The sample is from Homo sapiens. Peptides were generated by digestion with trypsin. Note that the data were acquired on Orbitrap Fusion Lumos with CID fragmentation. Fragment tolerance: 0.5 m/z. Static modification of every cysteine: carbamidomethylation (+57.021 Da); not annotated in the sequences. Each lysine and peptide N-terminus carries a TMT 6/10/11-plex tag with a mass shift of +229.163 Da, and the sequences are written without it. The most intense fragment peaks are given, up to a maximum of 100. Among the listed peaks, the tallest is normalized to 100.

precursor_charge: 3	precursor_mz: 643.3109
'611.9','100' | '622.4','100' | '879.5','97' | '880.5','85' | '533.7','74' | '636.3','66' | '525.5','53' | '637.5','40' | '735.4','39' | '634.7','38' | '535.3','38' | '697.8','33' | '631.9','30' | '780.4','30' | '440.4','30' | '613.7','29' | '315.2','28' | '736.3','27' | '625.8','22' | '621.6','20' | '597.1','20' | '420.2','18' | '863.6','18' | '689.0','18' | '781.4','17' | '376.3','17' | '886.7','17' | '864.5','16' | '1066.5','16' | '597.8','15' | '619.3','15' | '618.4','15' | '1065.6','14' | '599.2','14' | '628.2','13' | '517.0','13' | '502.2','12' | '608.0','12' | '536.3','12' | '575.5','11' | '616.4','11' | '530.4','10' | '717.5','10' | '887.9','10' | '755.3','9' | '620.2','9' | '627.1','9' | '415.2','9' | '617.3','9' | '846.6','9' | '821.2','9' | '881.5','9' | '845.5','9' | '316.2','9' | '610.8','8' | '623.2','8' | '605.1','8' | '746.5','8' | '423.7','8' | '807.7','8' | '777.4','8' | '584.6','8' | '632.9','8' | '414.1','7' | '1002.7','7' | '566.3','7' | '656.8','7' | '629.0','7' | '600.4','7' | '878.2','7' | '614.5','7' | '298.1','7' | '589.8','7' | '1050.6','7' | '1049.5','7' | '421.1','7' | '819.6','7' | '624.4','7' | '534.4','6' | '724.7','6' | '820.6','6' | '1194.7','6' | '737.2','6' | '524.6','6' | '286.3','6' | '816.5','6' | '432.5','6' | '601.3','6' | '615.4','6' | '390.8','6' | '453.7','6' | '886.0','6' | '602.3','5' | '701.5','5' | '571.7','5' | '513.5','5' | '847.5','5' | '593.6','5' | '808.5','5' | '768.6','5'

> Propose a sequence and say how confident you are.
#1 SQDGYVWQVTDMNR [99%]

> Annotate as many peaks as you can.
420.2 → y3
535.3 → y4
636.3 → y5
735.4 → y6
863.6 → y7
432.5 → y7²⁺
1049.5 → y8
525.5 → y8²⁺
780.4 → b5
879.5 → b6
1065.6 → b7
533.7 → b7²⁺
697.8 → b10²⁺
845.5 → y7-H2O
421.1 → y3 isotope
536.3 → y4 isotope
781.4 → b5 isotope

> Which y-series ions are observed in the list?
y3, y4, y5, y6, y7 and y8.